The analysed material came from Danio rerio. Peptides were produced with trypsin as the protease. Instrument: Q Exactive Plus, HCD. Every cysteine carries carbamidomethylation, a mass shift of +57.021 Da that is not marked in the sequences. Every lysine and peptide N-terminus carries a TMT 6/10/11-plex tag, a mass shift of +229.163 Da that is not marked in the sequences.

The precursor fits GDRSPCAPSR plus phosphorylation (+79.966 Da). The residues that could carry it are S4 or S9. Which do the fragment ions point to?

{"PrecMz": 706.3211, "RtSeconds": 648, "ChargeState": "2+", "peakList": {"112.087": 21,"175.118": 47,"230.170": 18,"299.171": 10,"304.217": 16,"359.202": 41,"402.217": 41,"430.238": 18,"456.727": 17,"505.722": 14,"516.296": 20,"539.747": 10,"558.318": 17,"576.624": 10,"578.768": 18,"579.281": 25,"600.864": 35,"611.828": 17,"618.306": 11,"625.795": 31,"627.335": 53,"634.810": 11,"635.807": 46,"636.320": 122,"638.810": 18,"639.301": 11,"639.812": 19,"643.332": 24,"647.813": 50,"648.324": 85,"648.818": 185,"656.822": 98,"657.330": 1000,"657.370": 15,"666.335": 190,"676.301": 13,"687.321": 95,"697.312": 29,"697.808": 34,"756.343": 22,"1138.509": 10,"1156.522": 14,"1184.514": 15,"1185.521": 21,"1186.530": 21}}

The observation of y3 at 359.202, y4 at 430.238 and y6 at 687.321 is consistent with S4 and inconsistent with S9. Modification site S4, peptide GDRS(+79.97)PCAPSR.

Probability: 99%
Marked peaks:
657.330 → precursor-H3PO4 2+
687.321 → y6
627.335 → b4-H3PO4
175.118 → y1
402.217 → b2
359.202 → y3
697.808 → precursor-NH3 2+
697.312 → precursor-H2O 2+
756.343 → y7-H3PO4
112.087 → R-NH3 immonium
230.170 → tag ion
430.238 → y4
456.727 → y8-H3PO4 2+
558.318 → b3